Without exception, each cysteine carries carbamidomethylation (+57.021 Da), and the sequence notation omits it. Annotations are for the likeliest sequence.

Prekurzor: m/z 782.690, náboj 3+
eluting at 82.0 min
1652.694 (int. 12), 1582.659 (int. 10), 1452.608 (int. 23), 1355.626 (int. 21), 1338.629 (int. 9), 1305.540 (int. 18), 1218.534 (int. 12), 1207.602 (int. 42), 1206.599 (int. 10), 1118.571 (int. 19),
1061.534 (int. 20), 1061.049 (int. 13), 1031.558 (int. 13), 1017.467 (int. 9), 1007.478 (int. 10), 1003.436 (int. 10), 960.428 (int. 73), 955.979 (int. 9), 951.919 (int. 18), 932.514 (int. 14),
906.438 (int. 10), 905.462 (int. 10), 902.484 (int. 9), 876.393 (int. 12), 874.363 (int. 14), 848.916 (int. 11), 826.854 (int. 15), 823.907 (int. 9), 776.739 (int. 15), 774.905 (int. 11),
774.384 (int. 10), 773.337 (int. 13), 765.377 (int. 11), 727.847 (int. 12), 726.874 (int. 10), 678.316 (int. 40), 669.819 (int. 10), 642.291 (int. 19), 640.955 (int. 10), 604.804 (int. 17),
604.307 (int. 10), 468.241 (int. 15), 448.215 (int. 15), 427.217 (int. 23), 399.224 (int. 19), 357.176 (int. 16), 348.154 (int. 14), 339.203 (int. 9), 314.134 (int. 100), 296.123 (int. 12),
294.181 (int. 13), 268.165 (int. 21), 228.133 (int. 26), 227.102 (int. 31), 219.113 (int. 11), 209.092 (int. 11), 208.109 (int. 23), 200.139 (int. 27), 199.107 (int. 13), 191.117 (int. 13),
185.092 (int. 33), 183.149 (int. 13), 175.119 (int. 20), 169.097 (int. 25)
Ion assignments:
175.119,y1 +R
448.215,y4 +SAD
642.291,y6 +GH
773.337,y7 +M
1003.436,y9 +ET
1218.534,y11 +TN
1305.540,y12 +S
1452.608,y13 +F
1652.694,y15 +AE
826.854,y15++
876.393,y16++ +V
960.428,y18++ +PA
678.316,y19+++ +L
185.092,b2 +SP
314.134,b3 +E
427.217,b4 +L
951.919,y18-NH3++
296.123,b3-H2O
399.224,a4
268.165,int(PAV)
339.203,int(PAVA)
348.154,int(AEF)
468.241,int(PAVAE)
What it could be: {"SPELPAVAEFSTNETMGHSADR": 0.99}
Modified residues: none; Theoretical neutral mass: 2345.0594 Da; Share of listed intensity explained: 48%; Backbone bonds with an ion: 13 of 21; Cleavage: one end was not made by the enzyme; Order not shown by the fragments: S1-P2, P5-A6, A8-E9, T12-N13, E14-T15, G17-H18, S19-D21

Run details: The sample was taken from Cricetulus griseus. The sample: strain: CHO-K1 (monoclonal antibody producing); material: cells; medium: SFM-II; treatment: 37 °C (no shift). Digestion was done with trypsin. Tandem mass spectra were obtained on Orbitrap Eclipse by means of HCD fragmentation.